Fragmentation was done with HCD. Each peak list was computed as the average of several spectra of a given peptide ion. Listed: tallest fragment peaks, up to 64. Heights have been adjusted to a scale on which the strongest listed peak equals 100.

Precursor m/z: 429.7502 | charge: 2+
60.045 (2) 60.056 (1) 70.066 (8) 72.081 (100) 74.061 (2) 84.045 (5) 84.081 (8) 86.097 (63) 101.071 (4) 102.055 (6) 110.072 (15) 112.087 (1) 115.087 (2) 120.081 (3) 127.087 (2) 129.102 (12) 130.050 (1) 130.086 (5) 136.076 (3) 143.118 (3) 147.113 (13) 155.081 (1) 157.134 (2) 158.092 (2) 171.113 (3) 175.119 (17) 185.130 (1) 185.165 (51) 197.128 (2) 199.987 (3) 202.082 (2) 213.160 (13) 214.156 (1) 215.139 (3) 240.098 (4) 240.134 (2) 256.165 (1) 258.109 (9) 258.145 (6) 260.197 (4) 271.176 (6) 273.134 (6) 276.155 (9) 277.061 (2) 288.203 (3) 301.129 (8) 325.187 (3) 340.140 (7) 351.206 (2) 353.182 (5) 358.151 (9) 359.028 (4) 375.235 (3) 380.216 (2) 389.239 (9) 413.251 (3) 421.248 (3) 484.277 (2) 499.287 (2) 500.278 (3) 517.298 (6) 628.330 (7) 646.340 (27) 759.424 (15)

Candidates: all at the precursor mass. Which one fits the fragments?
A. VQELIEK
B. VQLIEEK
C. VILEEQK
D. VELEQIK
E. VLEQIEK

(E)
Matching b and y ions: 5 for A, 4 for B, 5 for C, 5 for D and 8 for E.

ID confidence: secure
Fragment annotation: 72.081 imm(V) | 84.045 imm(E-18) | 84.081 imm(K-17) | 86.097 imm(L/I) | 101.071 imm(Q) | 102.055 imm(E) | 129.102 y(1)-18 | 130.086 y(1)-17 | 147.113 y(1) | 185.165 a(2) | 213.160 b(2) | 240.098 internal-EQ-18 | 258.109 internal-EQ | 258.145 y(2)-18 | 276.155 y(2) | 380.216 y(6)(2+) | 389.239 y(3) | 484.277 internal-LEQI | 499.287 y(4)-18 | 517.298 y(4) | 628.330 y(5)-18 | 646.340 y(5) | 759.424 y(6)